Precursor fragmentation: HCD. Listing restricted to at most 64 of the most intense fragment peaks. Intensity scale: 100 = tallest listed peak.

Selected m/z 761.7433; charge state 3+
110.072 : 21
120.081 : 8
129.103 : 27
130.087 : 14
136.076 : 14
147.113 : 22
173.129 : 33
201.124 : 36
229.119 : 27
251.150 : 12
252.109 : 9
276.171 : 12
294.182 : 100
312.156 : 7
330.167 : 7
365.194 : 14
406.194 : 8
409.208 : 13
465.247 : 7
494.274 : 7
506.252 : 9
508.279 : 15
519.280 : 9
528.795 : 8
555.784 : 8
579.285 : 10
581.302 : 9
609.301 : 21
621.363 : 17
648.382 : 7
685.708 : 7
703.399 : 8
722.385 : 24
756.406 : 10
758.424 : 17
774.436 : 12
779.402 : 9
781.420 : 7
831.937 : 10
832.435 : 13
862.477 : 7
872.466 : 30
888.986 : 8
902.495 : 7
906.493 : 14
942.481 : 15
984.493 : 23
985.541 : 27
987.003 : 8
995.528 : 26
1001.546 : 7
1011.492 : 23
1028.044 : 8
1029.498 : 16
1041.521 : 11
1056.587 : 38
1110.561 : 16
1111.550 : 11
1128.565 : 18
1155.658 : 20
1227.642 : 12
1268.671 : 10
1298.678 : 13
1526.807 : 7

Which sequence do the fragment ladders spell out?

A neutral mass of 2282.208 Da follows from the precursor at m/z 761.7433 with charge 3+.

y series read C-terminus first; origin at water plus a proton (19.018):
y1 147.113: +128.095 = K
y2 294.182: +147.069 = F
y3 409.208: +115.026 = D
y4 508.279: +99.071 = V
y5 621.363: +113.084 = L/I
y6 758.424: +137.061 = H
y7 872.466: +114.042 = N
y8 985.541: +113.075 = L/I
y9 1056.587: +71.046 = A
y10 1155.658: +99.071 = V
Gap from the last y ion to MH+: 1127.56 = an open gap

b ladder (N-terminus first), start = proton (1.007):
b2 229.119: +228.112 = a gap consistent with D + L/I, or E + V, or M + P
b3 330.167: +101.048 = T
b? 609.301: +279.134 = an open gap
b? 722.385: +113.084 = L/I
b? 779.402: +57.017 = G
b? 942.481: +163.079 = Y
b? 1029.498: +87.017 = S
b? 1128.565: +99.067 = V
b? 1227.642: +99.077 = V
b? 1298.678: +71.036 = A

So far the sequence reads [228.112]T[279.134]LGYSVVALNHLVDFK, with masses in place of the unread parts. I and L are not distinguished.

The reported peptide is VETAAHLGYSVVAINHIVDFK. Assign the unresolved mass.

VE accounts for the 228.112 gap (calc. 228.111).
AAH accounts for the 279.134 gap (calc. 279.133).
Total: 2282.206 Da calculated, 2282.208 Da from the precursor.

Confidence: almost certain
Fragment ions:
110.072 H immonium
120.081 F immonium
129.103 y1-H2O
130.087 y1-NH3
136.076 Y immonium
147.113 y1
201.124 a2
229.119 b2
251.150 int(HL)
252.109 int(NH)
276.171 y2-H2O
294.182 y2
312.156 b3-H2O
330.167 b3
365.194 int(INH)
409.208 y3
465.247 int(HIVD)
506.252 b10-H2O^2
508.279 y4
528.795 y9^2
555.784 b11-H2O^2
581.302 a6
609.301 b6
621.363 y5
685.708 y19^3
722.385 b7
758.424 y6
779.402 b8
781.420 y14^2
831.937 b16^2
832.435 b16^2+i
872.466 y7
906.493 y16^2
942.481 b9
985.541 y8
987.003 b19-NH3^2
995.528 b19^2
1011.492 b10-H2O
1028.044 y19^2
1029.498 b10
1056.587 y9
1110.561 b11-H2O
1128.565 b11
1155.658 y10
1227.642 b12
1298.678 b13